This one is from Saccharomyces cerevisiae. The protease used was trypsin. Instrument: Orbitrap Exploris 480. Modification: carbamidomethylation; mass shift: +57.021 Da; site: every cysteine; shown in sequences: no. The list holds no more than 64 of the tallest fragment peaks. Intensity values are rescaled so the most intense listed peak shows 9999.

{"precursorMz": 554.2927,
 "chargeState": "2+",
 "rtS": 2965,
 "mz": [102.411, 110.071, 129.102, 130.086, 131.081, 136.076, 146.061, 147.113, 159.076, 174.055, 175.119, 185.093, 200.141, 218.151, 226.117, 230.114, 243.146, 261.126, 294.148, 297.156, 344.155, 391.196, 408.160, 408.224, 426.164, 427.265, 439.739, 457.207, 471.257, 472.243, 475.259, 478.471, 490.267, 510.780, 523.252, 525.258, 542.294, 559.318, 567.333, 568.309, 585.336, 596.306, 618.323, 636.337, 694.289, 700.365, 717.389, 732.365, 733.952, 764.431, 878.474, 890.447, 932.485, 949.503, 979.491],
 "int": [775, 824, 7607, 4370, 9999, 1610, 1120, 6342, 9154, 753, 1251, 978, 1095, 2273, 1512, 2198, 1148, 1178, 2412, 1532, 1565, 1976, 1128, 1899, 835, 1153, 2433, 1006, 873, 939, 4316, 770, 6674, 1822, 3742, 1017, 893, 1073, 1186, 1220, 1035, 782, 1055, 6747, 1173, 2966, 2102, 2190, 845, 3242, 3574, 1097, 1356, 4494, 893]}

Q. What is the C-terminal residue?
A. Lysine [K].

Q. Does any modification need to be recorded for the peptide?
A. Yes, it has oxidation to kynurenine on W8.

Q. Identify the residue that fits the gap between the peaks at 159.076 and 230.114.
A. The gap equals 71.038 and corresponds to alanine (A), which has a residue mass of 71.037.

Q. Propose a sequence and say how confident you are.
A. SAANKLDW(+3.99)AK
P(correct): 0.90

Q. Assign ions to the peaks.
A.
129.102	y1-H2O
130.086	y1-NH3
131.081	a2
147.113	y1
159.076	b2
200.141	y2-H2O
218.151	y2
230.114	b3
243.146	int NK
344.155	b4
391.196	y3-NH3
408.224	y3
427.265	int ANKL
439.739	y7^2
471.257	int NKLD
475.259	y8^2
510.780	y9^2
523.252	y4
567.333	b6-H2O
568.309	b6-NH3
585.336	b6
618.323	y5-H2O
636.337	y5
700.365	b7
764.431	y6
878.474	y7
890.447	b8
932.485	y8-NH3
949.503	y8